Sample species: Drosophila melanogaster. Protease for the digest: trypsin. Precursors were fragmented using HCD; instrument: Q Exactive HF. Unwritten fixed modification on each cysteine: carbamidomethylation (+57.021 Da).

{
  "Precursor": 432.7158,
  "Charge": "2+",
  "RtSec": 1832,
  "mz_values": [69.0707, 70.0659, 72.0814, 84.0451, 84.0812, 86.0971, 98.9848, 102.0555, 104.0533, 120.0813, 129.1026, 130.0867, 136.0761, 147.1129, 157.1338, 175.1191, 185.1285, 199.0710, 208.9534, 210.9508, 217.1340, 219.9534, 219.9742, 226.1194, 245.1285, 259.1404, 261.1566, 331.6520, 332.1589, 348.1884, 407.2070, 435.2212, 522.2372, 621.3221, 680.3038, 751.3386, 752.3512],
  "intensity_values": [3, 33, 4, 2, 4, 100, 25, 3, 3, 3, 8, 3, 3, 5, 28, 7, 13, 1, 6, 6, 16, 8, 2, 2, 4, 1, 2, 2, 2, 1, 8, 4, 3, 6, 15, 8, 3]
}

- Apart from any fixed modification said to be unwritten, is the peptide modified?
  No modifications to list.

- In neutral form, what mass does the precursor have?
  Applying (m/z − 1.00728) × 2 yields 863.417 Da.

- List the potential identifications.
  IAGTDMTR
Probability correct: 99%

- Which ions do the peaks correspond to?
  86.0971 -> immonium L/I; 157.1338 -> a2; 680.3038 -> y6; 185.1285 -> b2; 407.2070 -> y3; 751.3386 -> y7; 175.1191 -> y1; 522.2372 -> y4; 104.0533 -> immonium M; 331.6520 -> y6-H2O²⁺; 259.1404 -> y2-NH3

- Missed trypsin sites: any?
  Missed sites: 0.